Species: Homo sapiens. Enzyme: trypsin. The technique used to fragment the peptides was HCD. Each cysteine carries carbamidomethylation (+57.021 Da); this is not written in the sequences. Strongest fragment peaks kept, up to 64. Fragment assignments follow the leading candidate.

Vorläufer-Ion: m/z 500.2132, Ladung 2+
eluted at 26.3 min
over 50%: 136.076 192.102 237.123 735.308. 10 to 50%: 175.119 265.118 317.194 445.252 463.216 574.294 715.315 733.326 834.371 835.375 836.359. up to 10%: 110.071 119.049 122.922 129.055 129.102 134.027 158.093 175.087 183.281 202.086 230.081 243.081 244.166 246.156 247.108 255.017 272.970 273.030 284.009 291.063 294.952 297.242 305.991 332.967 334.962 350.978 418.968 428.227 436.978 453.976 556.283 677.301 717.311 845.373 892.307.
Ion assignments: 175.119 is y1 +R | 246.156 is y2 +A | 317.194 is y3 +A | 445.252 is y4 +Q | 574.294 is y5 +E | 835.375 is y7 +TC | 265.118 is b2 +YT | 158.093 is y1-NH3 | 428.227 is y4-NH3 | 556.283 is y5-H2O | 247.108 is b2-H2O | 237.123 is a2 | 136.076 is imm(Y)
Peptide: YTCEQAAR isolated at M+1 (uncertain); alternatively YTCEQ[+0.9840]AAR (outside chance)
The 1 Da shift has two readings: isotope or deamidation.